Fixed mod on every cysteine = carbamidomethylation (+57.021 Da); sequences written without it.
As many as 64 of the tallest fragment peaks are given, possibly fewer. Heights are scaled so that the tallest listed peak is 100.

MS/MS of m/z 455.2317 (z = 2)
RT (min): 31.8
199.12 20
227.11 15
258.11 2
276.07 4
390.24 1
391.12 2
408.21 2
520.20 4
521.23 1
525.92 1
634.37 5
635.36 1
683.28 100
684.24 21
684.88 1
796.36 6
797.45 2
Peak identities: 276.07: y2+, 391.12: y3+, 520.20: y4+, 683.28: y5+, 796.36: y6+, 227.11: b2+, 390.24: b3+, 634.37: b5+, 258.11: y2-H2O+, 199.12: a2+, 521.23: y4+ isotope, 635.36: b5+ isotope, 684.24: y5+ isotope, 797.45: y6+ isotope
Peptide matches:
* IIYEDEK	99%
Mods: none | Calculated monoisotopic mass: 908.4491 Da | Bonds covered: 5 of 6 | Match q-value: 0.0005 | Source protein: HIT domain-containing protein (mhp365, Q600T9) | Organism: Mesomycoplasma hyopneumoniae | Residues whose order the peaks leave open: E6-K7

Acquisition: Organisms in this study: Mesomycoplasma hyopneumoniae 232 and Mycoplasma feriruminatoris. Conditions of this sample: strain: 232; material: cells; medium: Hayflick medium without glucose with 0.5% sodium pyruvate; time: 48 h growth. The enzyme used for digestion was trypsin. Fragment spectra were generated by CID and measured on LTQ Orbitrap Velos. Fragment tolerance: 0.5 m/z.